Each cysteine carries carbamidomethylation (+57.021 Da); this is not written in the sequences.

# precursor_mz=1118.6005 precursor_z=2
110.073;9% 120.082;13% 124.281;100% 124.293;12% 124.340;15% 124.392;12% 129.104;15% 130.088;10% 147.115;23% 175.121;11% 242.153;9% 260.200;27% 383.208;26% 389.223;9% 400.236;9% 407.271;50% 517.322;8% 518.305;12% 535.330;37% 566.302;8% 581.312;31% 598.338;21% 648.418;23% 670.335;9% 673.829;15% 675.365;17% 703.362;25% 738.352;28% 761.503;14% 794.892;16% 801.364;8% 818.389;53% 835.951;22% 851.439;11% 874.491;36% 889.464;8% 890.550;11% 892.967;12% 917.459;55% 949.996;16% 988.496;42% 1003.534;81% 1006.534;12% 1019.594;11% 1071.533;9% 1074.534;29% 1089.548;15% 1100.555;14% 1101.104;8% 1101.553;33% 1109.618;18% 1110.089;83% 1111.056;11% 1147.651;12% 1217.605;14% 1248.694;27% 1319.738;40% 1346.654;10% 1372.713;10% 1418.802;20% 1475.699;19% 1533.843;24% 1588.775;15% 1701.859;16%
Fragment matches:
147.115,y1
260.200,y2
407.271,y3
535.330,y4
648.418,y5
761.503,y6
890.550,y7
1019.594,y8
1147.651,y9
1248.694,y10
1319.738,y11
1418.802,y12
1533.843,y13
835.951,y14 2+
892.967,y15 2+
949.996,y16 2+
1006.534,y17 2+
566.302,b5
703.362,b6
818.389,b7
917.459,b8
988.496,b9
1089.548,b10
1217.605,b11
1346.654,b12
673.829,b12 2+
1475.699,b13
738.352,b13 2+
1588.775,b14
794.892,b14 2+
1701.859,b15
851.439,b15 2+
129.104,y1-H2O
130.088,y1-NH3
517.322,y4-H2O
518.305,y4-NH3
801.364,b7-NH3
1071.533,b10-H2O
675.365,a6
889.464,a8
1110.089,precursor-NH3 2+
242.153,int LQ
389.223,int LQF
110.073,imm(H)
120.082,imm(F)
Leading candidate: [Gln->pyro-Glu]-QIINNHDVATQEELLQFLK
Probability correct: 0.99
Lower-ranked matches: nothing close
Mods: cyclisation to pyroglutamate on the N-terminus; Formula: C100H158N26O32; From protein: Arginine repressor (argR, A0AAW9K2H4); Position in protein: 12-30; Protein's organism: Carnobacterium maltaromaticum; Residues whose order the peaks leave open: Q1-I2

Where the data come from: The sample: material: bacterial cells; medium: meat simulation medium; time: exponential growth phase. The proteins were cleaved with trypsin. Fragmentation: HCD; instrument: Q Exactive HF-X.